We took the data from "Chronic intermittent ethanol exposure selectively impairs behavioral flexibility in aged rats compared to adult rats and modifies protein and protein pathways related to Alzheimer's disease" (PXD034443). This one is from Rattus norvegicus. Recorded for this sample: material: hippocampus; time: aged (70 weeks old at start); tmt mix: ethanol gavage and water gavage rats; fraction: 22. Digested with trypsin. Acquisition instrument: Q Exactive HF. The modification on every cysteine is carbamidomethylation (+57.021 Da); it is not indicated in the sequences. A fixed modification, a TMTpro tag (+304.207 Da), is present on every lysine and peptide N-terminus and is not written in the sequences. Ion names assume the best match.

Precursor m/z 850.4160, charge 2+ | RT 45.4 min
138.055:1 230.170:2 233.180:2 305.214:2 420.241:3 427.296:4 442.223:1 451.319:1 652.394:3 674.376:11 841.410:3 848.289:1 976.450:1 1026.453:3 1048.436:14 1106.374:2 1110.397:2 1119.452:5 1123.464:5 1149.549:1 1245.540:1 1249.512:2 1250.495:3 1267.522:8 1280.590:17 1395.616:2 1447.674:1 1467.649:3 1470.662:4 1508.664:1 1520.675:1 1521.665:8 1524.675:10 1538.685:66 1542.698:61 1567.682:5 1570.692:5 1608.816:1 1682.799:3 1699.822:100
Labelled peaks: 451.319: y1, 652.394: y3, 1149.549: y7, 1280.590: y8, 420.241: b1, 1048.436: b6, 1249.512: b8, 841.410: precursor-18^2, 1699.822: precursor, 305.214: whole tag
Peptide matches:
* DMCLSDSNK plus a sodium ion in place of a proton (+21.982 Da), site not determined [about even, 40%]
Observed mass: 1698.817 Da